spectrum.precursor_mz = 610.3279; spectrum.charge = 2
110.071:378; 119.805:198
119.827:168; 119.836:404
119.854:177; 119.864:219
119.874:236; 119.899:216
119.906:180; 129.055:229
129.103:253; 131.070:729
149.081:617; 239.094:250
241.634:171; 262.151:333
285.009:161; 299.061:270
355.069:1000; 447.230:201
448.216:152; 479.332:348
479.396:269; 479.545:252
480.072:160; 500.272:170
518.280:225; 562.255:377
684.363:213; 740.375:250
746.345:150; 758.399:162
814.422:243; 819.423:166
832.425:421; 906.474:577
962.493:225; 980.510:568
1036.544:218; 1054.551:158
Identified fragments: none
Possible sequences: no reliable match
Observed mass: 1218.641 Da

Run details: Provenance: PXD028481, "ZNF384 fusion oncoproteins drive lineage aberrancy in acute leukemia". In terms of species, the sample is from Homo sapiens. Peptides were produced with trypsin as the protease. MS/MS on Q Exactive, fragmentation by HCD.